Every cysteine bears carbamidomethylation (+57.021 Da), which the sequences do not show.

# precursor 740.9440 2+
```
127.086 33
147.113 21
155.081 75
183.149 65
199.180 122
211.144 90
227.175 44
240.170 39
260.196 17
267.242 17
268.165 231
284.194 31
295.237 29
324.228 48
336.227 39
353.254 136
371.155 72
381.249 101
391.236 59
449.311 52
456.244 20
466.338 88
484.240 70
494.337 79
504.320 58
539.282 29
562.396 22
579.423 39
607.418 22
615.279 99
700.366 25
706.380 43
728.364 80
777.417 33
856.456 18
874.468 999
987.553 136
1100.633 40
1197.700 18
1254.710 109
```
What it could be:
#1 LLGPLLPASDLMLK (prob. 0.99)
PTMs: none | Molecular formula: C69H121N15O18S | Calculated mass: 1479.8735 Da | Precursor mass error: -0.0 ppm | Backbone bonds with an ion: 11 of 13 | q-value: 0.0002 | Residues whose order the peaks leave open: S9-D10
Assignments:
```
127.086 33 [int(GP-CO)]
147.113 21 [y1]
155.081 75 [int(GP)]
183.149 65 [int(PL-CO)]
199.180 122 [a2]
211.144 90 [int(PL)]
227.175 44 [b2]
240.170 39 [?]
260.196 17 [y2]
267.242 17 [?]
268.165 231 [int(LGP)]
284.194 31 [b3]
295.237 29 [?]
324.228 48 [int(PLL)]
336.227 39 [?]
353.254 136 [a4]
371.155 72 [int(PASD)]
381.249 101 [b4]
391.236 59 [y3]
449.311 52 [?]
456.244 20 [?]
466.338 88 [a5]
484.240 70 [int(PASDL)]
494.337 79 [b5]
504.320 58 [y4]
539.282 29 [?]
562.396 22 [?]
579.423 39 [a6]
607.418 22 [b6]
615.279 99 [int(PASDLM)]
700.366 25 [?]
706.380 43 [y6]
728.364 80 [?]
777.417 33 [y7]
856.456 18 [y8-H2O]
874.468 999 [y8]
987.553 136 [y9]
1100.633 40 [y10]
1197.700 18 [y11]
1254.710 109 [y12]
```

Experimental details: The sample was digested using trypsin. Tandem mass spectra were obtained on Orbitrap Fusion Lumos.